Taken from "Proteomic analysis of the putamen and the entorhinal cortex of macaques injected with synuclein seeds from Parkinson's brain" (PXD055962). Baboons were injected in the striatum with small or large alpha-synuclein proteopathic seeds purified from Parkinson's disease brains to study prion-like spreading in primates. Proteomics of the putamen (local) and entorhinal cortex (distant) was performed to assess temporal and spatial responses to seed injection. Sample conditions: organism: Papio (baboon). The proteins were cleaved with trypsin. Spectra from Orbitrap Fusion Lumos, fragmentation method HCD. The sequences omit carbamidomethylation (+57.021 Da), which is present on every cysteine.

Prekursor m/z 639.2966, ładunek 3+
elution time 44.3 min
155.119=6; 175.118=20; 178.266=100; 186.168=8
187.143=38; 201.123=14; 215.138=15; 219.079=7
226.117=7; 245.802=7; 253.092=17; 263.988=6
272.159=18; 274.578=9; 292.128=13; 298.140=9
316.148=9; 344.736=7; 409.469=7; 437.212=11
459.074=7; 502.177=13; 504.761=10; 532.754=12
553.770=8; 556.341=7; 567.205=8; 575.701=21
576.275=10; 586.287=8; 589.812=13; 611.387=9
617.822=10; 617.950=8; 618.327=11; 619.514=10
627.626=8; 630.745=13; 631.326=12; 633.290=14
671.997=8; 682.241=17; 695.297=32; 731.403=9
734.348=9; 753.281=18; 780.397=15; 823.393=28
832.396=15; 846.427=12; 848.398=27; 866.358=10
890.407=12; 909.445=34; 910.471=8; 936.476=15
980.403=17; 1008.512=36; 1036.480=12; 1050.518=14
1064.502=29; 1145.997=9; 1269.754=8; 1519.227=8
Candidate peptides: {"HDNAEDALNLKEEFDR": "99%"}
Chemical formula: C80H122N24O31 | Calculated mass: 1914.8708 Da | Cleavages seen: 9 of 15 | From protein: Leucine-rich PPR motif-containing protein, mitochondrial (LRPPRC, A0A096N260) | Protein positions: 788-803 | Order taken from the database: H1-D2, N3-D6, F14-D15
Annotation: 175.118 y(1); 253.092 b(2); 437.212 y(3); 617.822 y(10)++; 618.327 y(10)++ iso1; 633.290 precursor-H2O+++; 682.241 b(6); 695.297 y(5); 753.281 b(7); 823.393 y(6); 832.396 y(14)++; 866.358 b(8); 936.476 y(7); 980.403 b(9); 1050.518 y(8)